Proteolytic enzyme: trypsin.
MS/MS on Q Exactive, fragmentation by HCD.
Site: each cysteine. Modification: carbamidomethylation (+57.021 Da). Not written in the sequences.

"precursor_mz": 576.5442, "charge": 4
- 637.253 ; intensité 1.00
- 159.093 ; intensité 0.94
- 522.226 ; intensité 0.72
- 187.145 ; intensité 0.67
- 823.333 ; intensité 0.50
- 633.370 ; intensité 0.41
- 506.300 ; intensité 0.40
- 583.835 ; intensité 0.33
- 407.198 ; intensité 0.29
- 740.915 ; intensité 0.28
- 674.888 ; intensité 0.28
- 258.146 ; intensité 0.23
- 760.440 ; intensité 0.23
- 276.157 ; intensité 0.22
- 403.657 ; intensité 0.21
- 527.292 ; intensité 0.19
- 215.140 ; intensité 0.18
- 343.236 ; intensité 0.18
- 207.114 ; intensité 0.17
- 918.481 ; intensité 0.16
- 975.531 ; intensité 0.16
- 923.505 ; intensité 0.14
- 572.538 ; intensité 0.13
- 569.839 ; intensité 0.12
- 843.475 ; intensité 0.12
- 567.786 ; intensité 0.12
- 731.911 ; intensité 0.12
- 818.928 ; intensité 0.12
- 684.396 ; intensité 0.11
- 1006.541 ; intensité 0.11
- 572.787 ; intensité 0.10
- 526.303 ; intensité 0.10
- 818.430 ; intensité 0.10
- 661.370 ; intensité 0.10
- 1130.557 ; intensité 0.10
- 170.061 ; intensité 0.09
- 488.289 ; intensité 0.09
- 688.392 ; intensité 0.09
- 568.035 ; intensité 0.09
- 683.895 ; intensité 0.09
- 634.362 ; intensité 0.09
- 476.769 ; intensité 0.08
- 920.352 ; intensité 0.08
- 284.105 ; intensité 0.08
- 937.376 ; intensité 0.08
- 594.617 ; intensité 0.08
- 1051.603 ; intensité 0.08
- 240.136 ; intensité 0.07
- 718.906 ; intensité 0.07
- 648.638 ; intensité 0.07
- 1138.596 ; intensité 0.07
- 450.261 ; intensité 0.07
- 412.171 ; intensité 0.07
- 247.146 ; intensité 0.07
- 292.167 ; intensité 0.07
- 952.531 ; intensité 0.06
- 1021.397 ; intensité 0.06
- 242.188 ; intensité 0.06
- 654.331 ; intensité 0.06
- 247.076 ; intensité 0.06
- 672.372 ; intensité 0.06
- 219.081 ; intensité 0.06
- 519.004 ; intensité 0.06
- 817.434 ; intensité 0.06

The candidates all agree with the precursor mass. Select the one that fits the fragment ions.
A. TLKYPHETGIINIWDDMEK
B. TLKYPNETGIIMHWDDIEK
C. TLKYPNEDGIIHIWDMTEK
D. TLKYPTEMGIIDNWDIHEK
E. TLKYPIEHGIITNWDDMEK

Choice E, TLKYPIEHGIITNWDDMEK.

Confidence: almost certain
Fragment matches: 637.253 -> y5 | 159.093 -> immonium W | 522.226 -> y4 | 187.145 -> a2 | 823.333 -> y6 | 633.370 -> b11++ | 506.300 -> b4 | 407.198 -> y3 | 740.915 -> b13++ | 674.888 -> b12-H2O++ | 258.146 -> y2-H2O | 276.157 -> y2 | 403.657 -> y6-NH3++ | 215.140 -> b2 | 343.236 -> b3 | 731.911 -> b13-H2O++ | 684.396 -> b12++ M+1 | 488.289 -> b4-H2O | 683.895 -> b12++ | 920.352 -> y7-NH3 | 937.376 -> y7 | 412.171 -> y6++ | 292.167 -> internal KY | 1021.397 -> y8-NH3 | 242.188 -> internal LK | 247.076 -> internal DM | 219.081 -> internal DM-CO